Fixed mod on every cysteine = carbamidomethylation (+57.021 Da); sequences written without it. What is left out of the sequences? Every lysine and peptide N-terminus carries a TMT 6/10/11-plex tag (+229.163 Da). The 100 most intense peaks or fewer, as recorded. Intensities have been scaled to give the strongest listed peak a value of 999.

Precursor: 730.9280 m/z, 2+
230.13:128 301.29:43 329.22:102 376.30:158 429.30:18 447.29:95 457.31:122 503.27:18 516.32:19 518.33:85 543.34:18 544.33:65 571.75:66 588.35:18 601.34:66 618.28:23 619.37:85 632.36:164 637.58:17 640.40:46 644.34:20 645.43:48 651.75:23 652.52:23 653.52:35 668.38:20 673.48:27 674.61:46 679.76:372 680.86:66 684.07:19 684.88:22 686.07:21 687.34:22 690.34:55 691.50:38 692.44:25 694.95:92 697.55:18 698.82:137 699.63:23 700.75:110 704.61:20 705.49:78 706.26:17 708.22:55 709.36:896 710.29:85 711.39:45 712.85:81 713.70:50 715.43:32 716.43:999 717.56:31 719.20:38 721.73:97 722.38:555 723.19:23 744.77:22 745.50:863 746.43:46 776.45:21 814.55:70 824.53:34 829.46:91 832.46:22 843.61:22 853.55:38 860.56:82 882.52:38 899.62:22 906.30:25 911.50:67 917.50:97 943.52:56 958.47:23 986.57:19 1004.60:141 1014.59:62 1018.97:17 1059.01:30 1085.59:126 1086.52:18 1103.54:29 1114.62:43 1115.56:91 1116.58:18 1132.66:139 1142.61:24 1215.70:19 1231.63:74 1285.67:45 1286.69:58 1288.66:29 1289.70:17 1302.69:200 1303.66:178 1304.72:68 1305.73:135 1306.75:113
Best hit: SEQAALNAAK (confident, 99%)
Molecular formula: C57[13C]8H111N15[15N]2O20; Theoretical neutral mass: 1459.8400 Da; Share of listed intensity explained: 32%; Bonds covered: 6 of 9; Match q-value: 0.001; Protein: Centrosomal protein of 164 kDa (CEP164, Q9UPV0); Species: Homo sapiens; Observed mass: 1459.841 Da; Order not shown by the fragments: S1-A4
Fragment assignments: {"376.30": "y1", "447.29": "y2", "518.33": "y3", "632.36": "y4", "745.50": "y5", "645.43": "b4", "716.43": "b5", "829.46": "b6", "943.52": "b7", "1014.59": "b8", "1085.59": "b9", "721.73": "p-H2O²⁺", "717.56": "b5 isotope", "746.43": "y5 isotope", "1086.52": "b9 isotope"}

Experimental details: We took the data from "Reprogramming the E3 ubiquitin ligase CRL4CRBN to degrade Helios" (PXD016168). Sample origin: Homo sapiens. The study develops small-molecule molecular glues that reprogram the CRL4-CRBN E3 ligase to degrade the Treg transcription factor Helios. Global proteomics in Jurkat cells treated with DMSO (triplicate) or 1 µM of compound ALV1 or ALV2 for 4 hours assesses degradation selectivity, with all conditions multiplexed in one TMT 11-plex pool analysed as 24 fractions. Conditions of this sample: run type: fraction series; strain: Jurkat; material: cells; health: T-cell acute lymphoblastic leukemia cell line; time: 4 hours; tmt channels: vehicle (DMSO) x3, ALV1 1 µM, ALV2 1 µM; fraction: 7. Digestion enzyme: trypsin. Note that the data were acquired on Orbitrap Fusion Lumos with CID fragmentation. Fragment m/z values are accurate only to about 0.5.